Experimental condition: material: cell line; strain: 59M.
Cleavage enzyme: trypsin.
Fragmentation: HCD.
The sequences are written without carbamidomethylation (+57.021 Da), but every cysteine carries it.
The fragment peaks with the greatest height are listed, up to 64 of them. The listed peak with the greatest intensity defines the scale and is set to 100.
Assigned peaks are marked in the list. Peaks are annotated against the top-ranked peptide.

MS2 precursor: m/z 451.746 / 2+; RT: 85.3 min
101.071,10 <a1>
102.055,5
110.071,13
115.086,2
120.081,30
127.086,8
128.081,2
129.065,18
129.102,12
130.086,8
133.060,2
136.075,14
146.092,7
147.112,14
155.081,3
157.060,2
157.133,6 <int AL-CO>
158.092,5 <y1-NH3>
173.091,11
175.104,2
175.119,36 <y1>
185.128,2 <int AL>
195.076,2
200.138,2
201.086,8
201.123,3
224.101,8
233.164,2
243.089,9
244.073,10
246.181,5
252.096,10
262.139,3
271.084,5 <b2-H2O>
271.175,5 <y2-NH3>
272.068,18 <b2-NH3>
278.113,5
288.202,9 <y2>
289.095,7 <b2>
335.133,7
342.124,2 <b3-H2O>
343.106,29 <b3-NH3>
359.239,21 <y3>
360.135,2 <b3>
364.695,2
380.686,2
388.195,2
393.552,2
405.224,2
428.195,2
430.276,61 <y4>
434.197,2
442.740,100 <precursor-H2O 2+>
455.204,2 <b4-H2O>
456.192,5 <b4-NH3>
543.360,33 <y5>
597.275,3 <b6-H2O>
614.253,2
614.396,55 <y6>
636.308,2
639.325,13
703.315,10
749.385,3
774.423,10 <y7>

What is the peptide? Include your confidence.
QCALAALR
ID confidence: high

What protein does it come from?
6-phosphofructo-2-kinase/fructose-2,6-bisphosphatase 3 (PFKFB3, Q16875), residues 101 to 108; number of other genes with the same peptide: 1.

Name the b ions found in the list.
b2 and b3.